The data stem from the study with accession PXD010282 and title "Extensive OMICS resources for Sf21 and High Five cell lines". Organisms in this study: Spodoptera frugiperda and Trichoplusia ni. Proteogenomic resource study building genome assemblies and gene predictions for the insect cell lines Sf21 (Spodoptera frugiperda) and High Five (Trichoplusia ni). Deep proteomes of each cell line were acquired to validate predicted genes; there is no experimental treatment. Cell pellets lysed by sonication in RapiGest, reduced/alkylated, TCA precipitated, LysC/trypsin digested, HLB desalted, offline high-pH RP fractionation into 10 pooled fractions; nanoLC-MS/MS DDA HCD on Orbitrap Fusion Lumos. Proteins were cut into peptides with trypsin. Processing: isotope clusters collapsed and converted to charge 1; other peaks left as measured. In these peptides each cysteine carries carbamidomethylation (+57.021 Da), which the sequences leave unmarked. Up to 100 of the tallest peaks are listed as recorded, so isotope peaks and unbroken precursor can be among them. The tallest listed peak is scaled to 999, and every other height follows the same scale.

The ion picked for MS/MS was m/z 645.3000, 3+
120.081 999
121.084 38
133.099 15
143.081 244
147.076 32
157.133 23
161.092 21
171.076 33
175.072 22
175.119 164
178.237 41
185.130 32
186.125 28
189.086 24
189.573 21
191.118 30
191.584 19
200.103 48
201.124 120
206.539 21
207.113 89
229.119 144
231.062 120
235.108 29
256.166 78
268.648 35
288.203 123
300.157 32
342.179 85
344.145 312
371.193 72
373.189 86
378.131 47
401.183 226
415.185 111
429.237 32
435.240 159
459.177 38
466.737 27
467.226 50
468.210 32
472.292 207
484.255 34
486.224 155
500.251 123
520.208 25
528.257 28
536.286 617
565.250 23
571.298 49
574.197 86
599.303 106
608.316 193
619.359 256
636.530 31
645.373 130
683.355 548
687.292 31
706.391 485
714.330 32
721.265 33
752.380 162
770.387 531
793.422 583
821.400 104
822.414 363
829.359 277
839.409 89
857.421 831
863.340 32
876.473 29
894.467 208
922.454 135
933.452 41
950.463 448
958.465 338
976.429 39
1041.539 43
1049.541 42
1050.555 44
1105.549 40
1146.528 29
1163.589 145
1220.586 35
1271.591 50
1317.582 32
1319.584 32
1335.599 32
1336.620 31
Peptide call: AALDDIDDFTSSFTM(+15.99)IR
Reliability: almost certain, 99%
Modifications: oxidation on M15; Calculated mass: 1932.8775 Da; Mass error: +0.3 ppm; Intensity explained: 75%; Cleavages seen: 15 of 16; Protein's organism: Trichoplusia ni; Stretches of unproven order: none
Fragment ions: immonium F 120.081, immonium F iso1 121.084, b2 143.081, SS-CO internal 147.076, AL-CO internal 157.133, TS-CO internal 161.092, TS-H2O internal 171.076, SS internal 175.072, y1 175.119, AL internal 185.130, TS internal 189.086, LD-CO internal 201.124, SF-CO internal 207.113, LD internal 229.119, DD internal 231.062, SF internal 235.108, b3 256.166, y4^2 268.648, y2 288.203, ALD internal 300.157, y5^2 342.179, LDD internal 344.145, b4 371.193, DDF internal 378.131, ALDD internal 415.185, y3 435.240, b5-H2O 468.210, y4-CH4SO 472.292, b5 486.224, y4 536.286, b6 599.303, y5-CH4SO 619.359, y5 683.355, y6-CH4SO 706.391, b7 714.330, y6-H2O 752.380, y6 770.387, y7-CH4SO 793.422, b8 829.359, y7-H2O 839.409, y7 857.421, y8-CH4SO 894.467, y8 958.465, b9 976.429, y9-CH4SO 1041.539, y11-CH4SO 1271.591, y11-H2O 1317.582, y11 1335.599